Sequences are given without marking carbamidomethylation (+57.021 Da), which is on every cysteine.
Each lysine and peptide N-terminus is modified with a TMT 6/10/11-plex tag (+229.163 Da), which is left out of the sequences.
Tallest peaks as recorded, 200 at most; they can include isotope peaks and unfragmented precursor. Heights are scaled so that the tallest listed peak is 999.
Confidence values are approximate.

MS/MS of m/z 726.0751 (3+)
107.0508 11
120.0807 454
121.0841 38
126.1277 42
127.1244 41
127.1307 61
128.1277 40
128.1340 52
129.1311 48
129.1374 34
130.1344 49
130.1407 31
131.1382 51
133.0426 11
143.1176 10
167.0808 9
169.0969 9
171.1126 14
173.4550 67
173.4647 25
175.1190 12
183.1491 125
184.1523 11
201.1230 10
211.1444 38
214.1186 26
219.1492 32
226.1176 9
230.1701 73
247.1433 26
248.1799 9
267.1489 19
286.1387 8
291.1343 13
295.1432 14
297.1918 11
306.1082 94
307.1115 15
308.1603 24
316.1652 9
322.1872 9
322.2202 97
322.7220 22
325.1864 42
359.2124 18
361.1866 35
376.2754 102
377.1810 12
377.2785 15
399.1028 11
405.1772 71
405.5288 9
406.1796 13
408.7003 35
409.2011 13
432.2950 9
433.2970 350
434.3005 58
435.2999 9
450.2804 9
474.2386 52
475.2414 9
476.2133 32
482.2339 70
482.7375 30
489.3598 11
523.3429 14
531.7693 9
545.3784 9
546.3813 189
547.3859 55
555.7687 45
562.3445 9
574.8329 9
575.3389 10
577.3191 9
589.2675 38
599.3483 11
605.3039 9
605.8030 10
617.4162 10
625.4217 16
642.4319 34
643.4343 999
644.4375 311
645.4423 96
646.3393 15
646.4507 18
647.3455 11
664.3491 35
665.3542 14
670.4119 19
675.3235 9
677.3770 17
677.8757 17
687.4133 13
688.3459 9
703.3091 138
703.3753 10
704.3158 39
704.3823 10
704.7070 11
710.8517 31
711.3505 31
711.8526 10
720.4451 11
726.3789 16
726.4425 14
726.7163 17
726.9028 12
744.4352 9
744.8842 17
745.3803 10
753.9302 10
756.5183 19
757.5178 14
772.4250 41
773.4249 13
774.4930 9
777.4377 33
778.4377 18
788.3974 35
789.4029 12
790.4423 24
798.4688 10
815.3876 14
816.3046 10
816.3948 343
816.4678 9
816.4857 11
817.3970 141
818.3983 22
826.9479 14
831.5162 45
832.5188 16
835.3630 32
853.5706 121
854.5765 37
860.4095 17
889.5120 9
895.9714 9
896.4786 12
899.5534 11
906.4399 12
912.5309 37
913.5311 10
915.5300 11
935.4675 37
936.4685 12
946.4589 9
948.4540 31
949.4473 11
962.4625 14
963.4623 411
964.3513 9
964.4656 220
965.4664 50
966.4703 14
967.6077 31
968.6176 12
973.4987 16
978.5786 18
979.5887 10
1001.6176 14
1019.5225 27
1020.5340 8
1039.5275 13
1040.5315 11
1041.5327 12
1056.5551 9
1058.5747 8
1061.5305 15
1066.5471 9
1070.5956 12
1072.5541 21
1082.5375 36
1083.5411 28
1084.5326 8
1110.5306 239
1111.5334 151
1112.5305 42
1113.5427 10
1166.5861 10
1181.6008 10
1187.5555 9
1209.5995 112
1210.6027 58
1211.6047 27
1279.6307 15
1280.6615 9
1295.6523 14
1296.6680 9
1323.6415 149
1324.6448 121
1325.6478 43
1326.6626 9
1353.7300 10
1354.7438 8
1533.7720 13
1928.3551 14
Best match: EN[+0.9840]DNLFFVNPIPLGK (confident, 99%)
Calculated monoisotopic mass: 2175.1982 Da; Error: +2.4 ppm; Backbone bonds with an ion: 14 of 14; Protein's organism: Homo sapiens; Measured neutral mass: 2175.203 Da; Residues whose order the peaks leave open: none
Labelled peaks:
  643.43 y4
  120.08 F immonium
  963.46 b6
  433.30 y2
  816.39 b5
  644.44 y4 isotope
  1110.53 b7
  964.47 b6 isotope
  546.38 y3
  1111.53 b7 isotope
  1323.64 b9
  817.40 b5 isotope
  703.31 b4
  183.15 int. PI-CO
  1324.64 b9 isotope
  853.57 y6
  1209.60 b8
  376.28 y1
  322.22 y4++
  645.44 y4 2nd isotope
  230.17 tag ion
  127.13 reporter ion
  434.30 y2 isotope
  1210.60 b8 isotope
  547.39 y3 isotope
  474.24 b2
  128.13 reporter ion
  131.14 reporter ion
  965.47 b6 2nd isotope
  130.13 reporter ion
  129.13 reporter ion
  1325.65 b9 2nd isotope
  126.13 reporter ion
  1112.53 b7 2nd isotope
  325.19 int. NPI
  127.12 reporter ion
  128.13 reporter ion
  704.32 b4 isotope
  121.08 F immonium isotope
  211.14 int. PI
  589.27 b3
  935.47 a6
  854.58 y6 isotope
  1082.54 a7
  361.19 int. FVN
  788.40 a5
  129.14 reporter ion
  219.15 int. FV-CO
  130.14 reporter ion
  967.61 y7
  1083.54 a7 isotope
  1211.60 b8 2nd isotope
  247.14 int. FV
  214.12 int. VN
  818.40 b5 2nd isotope
  322.72 y4++ isotope
  756.52 y5
  267.15 int. FF-CO
  359.21 b1
  646.45 y4 3rd isotope
  625.42 y4-H2O
  377.28 y1 isotope
  1295.65 a9
  171.11 int. LG
  757.52 y5 isotope
  966.47 b6 3rd isotope
  295.14 int. FF
  1533.77 b11
  789.40 a5 isotope
  968.62 y7 isotope
  936.47 a6 isotope
  184.15 int. PI-CO isotope
  1181.60 a8
  1113.54 b7 3rd isotope
  143.12 int. LG-CO
  475.24 b2 isotope
  435.30 y2 2nd isotope
  1326.66 b9 3rd isotope

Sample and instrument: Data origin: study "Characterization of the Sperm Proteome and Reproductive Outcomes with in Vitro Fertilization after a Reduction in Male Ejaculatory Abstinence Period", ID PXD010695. organism=Homo sapiens. Recorded for this sample: material: sperm from semen; clinical group: normal. Digestion protease: trypsin. Spectra from Orbitrap Fusion, fragmentation method HCD.